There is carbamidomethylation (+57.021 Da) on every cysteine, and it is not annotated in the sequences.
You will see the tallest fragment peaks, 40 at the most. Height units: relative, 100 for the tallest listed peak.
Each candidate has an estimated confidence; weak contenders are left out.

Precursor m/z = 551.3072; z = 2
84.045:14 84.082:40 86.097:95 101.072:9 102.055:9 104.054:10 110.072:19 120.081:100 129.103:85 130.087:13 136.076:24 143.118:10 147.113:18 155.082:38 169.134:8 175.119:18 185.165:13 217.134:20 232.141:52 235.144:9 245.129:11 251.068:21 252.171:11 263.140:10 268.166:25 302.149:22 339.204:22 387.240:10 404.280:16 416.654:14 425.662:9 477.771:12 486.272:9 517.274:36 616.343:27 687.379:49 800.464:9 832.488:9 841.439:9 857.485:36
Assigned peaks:
imm. L/I 86.097
imm. F 120.081
internal PG 155.082
y1 175.119
a2 217.134
y2 232.141
b2 245.129
internal PGL 268.166
b3 302.149
internal PGLA 339.204
y10++ 477.771
b5 486.272
y5 517.274
y6 616.343
y7 687.379
y8 800.464
y9 857.485
Proposed peptide: FPGLAVGLDGR
Estimated confidence: almost certain
PTMs: none
Molecular formula: C50H80N14O14
Precursor mass error: +1.8 ppm
Matched intensity: 60%
Bond coverage: 8 of 10
Source protein: Fibrillin-1 (FBN1, P35555)
Location: 640-650
Protein's organism: Homo sapiens
Observed mass: 1100.600 Da
Order not shown by the fragments: G7-D9

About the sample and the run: Sample: Homo sapiens. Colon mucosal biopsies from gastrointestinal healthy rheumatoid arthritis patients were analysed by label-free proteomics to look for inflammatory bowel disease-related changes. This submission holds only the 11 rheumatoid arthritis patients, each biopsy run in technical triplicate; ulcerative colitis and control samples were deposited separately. Sample conditions: material: colon mucosa biopsy; clinical group: rheumatoid arthritis, gastrointestinal healthy; method: label-free LC-MS/MS, Q Exactive Plus, positive DDA. Frag. method: HCD.